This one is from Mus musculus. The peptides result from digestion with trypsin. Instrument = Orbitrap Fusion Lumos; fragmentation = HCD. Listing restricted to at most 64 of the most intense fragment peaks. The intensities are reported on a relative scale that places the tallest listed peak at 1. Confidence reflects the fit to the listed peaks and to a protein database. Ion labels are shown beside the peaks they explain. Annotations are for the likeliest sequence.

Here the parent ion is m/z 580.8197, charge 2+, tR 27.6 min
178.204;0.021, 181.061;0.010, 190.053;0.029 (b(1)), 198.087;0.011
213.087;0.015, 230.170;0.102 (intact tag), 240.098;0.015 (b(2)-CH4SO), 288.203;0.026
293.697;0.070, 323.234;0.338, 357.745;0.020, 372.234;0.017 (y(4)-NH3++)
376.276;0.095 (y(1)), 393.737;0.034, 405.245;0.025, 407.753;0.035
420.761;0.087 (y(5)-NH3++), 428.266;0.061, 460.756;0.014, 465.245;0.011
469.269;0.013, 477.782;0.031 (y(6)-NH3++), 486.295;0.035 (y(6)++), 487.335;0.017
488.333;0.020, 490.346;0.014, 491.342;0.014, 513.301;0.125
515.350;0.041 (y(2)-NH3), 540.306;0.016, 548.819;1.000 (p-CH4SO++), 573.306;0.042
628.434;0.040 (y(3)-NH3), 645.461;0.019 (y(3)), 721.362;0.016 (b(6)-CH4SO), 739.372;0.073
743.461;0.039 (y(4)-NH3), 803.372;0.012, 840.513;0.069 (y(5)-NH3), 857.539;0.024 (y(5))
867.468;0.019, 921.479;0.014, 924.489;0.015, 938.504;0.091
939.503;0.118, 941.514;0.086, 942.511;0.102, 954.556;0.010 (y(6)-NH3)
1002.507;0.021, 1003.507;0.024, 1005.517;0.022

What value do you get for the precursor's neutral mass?
That works out to 1159.625 Da: (m/z − 1.00728) × 2.

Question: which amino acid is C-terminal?
Lysine (K).

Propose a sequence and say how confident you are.
[Acetyl]-M[Oxidation]NPDLRK[TMT6plex] (0.99)

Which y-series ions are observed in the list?
y1, y3, y5 and y6.

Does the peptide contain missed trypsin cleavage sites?
Total missed: 1 (after R6).